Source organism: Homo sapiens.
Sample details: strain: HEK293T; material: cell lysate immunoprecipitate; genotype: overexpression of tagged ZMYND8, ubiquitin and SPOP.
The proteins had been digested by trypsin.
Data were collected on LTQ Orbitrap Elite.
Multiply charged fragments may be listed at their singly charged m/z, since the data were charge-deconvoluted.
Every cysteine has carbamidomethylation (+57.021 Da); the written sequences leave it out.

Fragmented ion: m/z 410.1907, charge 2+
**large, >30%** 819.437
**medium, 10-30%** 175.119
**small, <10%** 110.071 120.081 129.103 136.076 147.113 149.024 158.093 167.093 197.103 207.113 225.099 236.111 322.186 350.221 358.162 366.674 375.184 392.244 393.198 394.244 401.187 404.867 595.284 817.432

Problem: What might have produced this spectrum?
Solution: SHSGEFR
Reliability: 0.95

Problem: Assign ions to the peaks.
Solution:
* 175.119 = y1 +R
* 322.186 = y2 +F
* 595.284 = y5 +SGE
* 366.674 = y6 2+ +H
* 225.099 = b2 +SH
* 158.093 = y1-NH3
* 358.162 = y6-NH3 2+
* 197.103 = a2
* 401.187 = precursor-H2O 2+
* 110.071 = imm H
* 120.081 = imm F

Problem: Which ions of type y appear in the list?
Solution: y1, y2, y5 and y6.

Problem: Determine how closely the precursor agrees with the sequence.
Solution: The theoretical value, m/z 410.1908, yields a relative error of -0.3 ppm.

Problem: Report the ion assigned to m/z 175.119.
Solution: That peak, m/z 175.119, is y1: the last residue (R), charge 1+.